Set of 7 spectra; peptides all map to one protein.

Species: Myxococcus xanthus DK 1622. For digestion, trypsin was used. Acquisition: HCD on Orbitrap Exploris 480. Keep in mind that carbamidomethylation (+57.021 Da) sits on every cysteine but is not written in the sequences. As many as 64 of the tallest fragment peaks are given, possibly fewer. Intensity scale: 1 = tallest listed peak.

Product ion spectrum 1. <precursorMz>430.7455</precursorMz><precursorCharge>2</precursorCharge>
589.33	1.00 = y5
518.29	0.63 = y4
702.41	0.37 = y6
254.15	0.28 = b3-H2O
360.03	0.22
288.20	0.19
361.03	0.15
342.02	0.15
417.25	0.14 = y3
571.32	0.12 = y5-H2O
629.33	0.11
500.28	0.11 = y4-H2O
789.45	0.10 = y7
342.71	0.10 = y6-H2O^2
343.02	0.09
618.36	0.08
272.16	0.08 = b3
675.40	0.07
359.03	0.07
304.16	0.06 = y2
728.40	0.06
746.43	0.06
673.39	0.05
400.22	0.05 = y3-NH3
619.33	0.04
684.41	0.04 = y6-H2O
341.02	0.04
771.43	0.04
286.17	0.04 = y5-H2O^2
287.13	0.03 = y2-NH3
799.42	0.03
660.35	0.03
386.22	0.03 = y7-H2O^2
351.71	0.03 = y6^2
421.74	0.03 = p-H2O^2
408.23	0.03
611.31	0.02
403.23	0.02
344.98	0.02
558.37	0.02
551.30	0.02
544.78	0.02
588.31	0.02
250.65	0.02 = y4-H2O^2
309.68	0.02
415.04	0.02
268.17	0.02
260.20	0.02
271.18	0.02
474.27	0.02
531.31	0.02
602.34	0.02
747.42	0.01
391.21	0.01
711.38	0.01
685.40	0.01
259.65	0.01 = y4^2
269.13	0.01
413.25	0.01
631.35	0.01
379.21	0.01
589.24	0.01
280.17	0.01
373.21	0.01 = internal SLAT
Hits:
* ASLATLER (secure, 99%)

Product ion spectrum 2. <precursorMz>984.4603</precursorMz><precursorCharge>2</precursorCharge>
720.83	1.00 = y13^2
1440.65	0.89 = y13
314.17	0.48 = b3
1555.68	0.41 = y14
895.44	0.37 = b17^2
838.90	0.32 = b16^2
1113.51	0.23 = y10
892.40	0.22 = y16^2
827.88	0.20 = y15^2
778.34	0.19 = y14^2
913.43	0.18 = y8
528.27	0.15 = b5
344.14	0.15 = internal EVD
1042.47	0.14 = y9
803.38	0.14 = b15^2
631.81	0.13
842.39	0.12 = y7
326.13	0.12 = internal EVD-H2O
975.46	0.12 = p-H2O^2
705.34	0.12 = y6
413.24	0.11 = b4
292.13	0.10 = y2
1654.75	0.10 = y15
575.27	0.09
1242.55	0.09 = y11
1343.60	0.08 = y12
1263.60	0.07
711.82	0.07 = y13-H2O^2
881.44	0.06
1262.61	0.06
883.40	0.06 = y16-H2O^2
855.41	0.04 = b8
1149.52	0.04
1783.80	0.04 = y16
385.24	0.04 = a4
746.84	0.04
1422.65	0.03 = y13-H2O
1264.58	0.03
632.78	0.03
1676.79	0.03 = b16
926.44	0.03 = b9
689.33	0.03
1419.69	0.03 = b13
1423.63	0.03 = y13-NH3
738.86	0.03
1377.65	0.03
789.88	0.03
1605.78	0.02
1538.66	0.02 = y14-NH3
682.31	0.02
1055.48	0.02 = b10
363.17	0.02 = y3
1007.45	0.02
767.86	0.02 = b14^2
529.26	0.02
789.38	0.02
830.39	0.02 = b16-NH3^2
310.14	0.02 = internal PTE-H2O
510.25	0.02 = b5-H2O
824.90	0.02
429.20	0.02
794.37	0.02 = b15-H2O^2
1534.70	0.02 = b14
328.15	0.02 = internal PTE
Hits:
* AIEVDPTEAEAHRDAALC (secure, 99%)

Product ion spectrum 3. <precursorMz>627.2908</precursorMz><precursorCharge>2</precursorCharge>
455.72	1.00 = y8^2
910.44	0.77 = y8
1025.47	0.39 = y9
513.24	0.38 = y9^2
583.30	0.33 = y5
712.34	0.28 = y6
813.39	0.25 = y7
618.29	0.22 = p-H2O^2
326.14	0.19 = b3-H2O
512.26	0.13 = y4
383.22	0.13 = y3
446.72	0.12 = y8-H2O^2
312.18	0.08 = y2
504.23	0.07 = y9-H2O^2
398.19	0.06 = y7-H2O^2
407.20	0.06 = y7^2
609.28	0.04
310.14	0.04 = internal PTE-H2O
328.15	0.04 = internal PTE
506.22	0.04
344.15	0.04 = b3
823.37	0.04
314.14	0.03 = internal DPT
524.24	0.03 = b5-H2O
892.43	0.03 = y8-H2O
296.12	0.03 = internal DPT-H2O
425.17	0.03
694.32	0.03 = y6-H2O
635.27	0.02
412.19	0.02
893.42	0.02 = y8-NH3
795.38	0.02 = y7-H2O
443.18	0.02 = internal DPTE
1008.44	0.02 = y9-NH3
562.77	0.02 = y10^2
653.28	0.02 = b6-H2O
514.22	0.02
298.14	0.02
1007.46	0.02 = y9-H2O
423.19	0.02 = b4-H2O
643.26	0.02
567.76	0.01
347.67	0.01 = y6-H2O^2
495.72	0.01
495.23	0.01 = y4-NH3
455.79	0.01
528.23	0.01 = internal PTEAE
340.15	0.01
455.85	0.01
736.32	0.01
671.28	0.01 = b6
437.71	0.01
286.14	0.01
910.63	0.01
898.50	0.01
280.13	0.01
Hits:
* EVDPTEAEAHR (secure, 99%)

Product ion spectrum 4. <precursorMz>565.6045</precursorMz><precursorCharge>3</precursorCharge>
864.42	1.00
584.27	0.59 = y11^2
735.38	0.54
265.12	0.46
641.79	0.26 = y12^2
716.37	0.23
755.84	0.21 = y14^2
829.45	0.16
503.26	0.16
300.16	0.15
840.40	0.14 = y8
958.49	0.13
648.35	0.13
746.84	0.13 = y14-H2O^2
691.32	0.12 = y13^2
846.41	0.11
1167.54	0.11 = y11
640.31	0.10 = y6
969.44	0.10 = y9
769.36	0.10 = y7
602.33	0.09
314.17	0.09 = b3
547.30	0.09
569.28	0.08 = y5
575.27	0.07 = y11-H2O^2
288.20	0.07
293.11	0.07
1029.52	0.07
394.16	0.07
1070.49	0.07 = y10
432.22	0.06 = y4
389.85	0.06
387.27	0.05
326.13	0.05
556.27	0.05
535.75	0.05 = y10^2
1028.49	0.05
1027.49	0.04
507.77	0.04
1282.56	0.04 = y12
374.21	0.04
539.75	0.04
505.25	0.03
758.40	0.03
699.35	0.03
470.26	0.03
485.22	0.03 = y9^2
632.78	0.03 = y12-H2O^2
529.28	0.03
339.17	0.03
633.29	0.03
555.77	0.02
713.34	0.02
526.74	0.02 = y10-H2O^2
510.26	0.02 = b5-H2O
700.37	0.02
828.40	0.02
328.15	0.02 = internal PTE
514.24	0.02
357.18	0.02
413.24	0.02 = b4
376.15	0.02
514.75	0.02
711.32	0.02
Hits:
* AIEVDPTEAEAHRDAA (secure, 99%)

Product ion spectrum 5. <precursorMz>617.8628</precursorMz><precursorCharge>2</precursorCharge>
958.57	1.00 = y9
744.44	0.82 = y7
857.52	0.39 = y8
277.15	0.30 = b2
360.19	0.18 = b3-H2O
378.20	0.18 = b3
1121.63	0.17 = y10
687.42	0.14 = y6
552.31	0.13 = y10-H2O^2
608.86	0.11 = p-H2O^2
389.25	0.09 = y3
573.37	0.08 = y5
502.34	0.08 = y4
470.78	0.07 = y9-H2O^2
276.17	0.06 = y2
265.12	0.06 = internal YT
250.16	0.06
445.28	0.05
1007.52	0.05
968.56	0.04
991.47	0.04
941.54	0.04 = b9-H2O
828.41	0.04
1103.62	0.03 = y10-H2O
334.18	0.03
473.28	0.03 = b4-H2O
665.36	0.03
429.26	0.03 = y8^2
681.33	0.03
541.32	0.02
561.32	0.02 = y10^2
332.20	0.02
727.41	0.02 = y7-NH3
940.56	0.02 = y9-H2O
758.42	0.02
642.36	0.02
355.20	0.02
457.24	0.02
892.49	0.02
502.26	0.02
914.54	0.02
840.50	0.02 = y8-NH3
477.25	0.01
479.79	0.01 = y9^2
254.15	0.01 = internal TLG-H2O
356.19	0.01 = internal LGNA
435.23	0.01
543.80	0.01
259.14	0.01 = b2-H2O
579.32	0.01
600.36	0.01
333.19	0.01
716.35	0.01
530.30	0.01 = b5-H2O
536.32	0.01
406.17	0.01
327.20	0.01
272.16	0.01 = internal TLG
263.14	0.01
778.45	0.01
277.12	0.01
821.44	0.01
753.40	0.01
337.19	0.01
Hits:
* IYTLGNALLTR (secure, 99%)

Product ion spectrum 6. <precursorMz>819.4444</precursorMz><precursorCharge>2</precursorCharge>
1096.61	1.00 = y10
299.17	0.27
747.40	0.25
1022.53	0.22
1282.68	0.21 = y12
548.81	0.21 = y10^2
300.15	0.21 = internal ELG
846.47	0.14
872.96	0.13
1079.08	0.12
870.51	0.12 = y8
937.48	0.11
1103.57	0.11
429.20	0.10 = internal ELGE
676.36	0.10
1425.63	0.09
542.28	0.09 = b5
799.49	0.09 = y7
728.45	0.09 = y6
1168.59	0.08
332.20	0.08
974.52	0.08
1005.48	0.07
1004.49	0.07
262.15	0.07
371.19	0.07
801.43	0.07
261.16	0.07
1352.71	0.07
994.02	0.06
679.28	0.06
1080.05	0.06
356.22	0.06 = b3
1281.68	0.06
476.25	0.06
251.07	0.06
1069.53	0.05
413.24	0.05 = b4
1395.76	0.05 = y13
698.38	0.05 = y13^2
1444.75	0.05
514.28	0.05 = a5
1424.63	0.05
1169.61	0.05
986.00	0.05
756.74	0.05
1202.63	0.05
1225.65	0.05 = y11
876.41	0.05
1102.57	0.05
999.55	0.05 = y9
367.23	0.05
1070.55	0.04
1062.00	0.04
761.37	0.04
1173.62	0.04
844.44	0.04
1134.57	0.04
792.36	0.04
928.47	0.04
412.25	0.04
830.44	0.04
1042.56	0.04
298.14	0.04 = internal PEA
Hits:
* LELGEPEAAAQLLQR (secure, 99%)

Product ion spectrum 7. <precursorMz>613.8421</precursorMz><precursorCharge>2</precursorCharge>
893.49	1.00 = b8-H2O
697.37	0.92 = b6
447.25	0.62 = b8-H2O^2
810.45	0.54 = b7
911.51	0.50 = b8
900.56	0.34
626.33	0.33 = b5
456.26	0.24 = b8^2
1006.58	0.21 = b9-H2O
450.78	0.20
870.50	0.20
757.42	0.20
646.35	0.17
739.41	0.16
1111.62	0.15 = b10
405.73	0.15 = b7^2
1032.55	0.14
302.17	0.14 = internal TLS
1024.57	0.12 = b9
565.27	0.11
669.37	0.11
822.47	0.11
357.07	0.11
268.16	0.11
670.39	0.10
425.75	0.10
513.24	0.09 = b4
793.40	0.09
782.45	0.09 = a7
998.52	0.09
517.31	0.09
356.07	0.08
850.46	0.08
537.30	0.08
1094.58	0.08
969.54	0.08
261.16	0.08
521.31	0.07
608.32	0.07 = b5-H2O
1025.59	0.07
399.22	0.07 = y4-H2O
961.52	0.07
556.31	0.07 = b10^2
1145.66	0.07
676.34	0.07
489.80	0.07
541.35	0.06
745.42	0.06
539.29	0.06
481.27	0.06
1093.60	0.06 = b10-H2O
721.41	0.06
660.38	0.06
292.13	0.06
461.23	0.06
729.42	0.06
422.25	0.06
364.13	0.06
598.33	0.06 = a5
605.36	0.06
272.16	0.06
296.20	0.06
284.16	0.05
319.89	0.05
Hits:
* HVFELALTLSP (secure, 99%)

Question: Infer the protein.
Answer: Tetratricopeptide repeat protein (MXAN_3218, Q1D7F6).

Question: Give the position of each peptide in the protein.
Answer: ASLATLER (47-54), AIEVDPTEAEAHRDAA (65-80), AIEVDPTEAEAHRDAALC (65-82), EVDPTEAEAHR (67-77), LELGEPEAAAQLLQR (84-98), IYTLGNALLTR (116-126), HVFELALTLSP (141-151).

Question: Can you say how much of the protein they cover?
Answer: The peptides cover 63 of the 188 residues, i.e. 34%.